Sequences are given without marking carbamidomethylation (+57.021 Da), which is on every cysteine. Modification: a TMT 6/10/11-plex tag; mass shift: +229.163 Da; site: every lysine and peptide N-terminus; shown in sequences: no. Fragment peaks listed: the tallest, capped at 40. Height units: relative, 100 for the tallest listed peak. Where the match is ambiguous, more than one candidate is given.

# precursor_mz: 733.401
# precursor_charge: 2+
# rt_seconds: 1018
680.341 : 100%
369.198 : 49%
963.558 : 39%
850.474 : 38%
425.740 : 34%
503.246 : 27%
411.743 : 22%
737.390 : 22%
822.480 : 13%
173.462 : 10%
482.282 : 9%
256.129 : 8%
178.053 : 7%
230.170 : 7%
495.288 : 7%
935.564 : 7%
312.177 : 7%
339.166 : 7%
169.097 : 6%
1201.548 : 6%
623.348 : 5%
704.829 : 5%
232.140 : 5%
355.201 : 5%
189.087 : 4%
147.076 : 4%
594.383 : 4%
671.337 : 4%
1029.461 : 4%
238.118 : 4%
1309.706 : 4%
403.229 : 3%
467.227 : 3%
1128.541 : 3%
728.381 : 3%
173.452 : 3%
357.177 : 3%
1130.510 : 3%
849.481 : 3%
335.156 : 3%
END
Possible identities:
  GAHQNIIPASTGA | confident
Formula: C60[13C]4H105N18[15N]O20; Monoisotopic mass: 1464.7888 Da; Bonds covered: 7 of 12; Protein match: Glyceraldehyde-3-phosphate dehydrogenase, testis-specific (GAPDHS, O14556); Location: 273-285; Observed mass: 1464.787 Da; Peptide ends: one end was not made by the enzyme; Stretches of unproven order: G1-H3, P8-A9, S10-T11, G12-A13
Interpreted peaks: 147.08: y2, 230.17: cleaved tag, 238.12: internal-PAS-H2O, 256.13: internal-PAS, 335.16: y4, 357.18: internal-PAST, 425.74: b6++, 482.28: b7++, 495.29: b3, 503.25: y6, 623.35: b4, 737.39: b5, 822.48: a6, 850.47: b6, 935.56: a7, 963.56: b7

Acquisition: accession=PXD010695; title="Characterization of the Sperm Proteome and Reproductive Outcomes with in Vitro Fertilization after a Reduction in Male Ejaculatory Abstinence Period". The sample was taken from Homo sapiens. Experimental condition: material: sperm from semen; clinical group: normal. The enzyme used for digestion was trypsin. The fragmentation method was HCD, and the measurements were made on Orbitrap Fusion.